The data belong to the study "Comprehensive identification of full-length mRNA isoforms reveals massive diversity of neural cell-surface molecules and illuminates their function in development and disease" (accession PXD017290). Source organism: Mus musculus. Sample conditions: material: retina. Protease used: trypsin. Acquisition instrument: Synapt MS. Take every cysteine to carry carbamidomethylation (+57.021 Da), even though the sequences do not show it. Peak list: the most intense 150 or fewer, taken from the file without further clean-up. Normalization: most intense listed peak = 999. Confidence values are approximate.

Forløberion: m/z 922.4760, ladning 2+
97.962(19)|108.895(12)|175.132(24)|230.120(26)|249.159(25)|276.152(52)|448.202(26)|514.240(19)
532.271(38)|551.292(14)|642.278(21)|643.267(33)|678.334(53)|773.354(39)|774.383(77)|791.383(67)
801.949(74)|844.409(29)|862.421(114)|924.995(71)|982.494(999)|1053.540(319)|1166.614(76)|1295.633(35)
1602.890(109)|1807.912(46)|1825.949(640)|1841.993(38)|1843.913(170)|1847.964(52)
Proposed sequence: QFTATELAPESAYIFR
Probability correct: 90%
Molecular formula: C85H126N20O26
Monoisotopic mass: 1842.9152 Da
Precursor mass error: +12.1 ppm
Intensity explained: 60%
Cleavages seen: 5 of 15
Measured neutral mass: 1842.937 Da
Stretches of unproven order: Q1-A4, P9-R16
Fragment annotation:
mz,ion
448.202,b4
678.334,b6
773.354,b7-H2O
774.383,b7-NH3
791.383,b7
844.409,b8-H2O
862.421,b8
982.494,y8
1053.540,y9
1166.614,y10
1295.633,y11
1843.913,p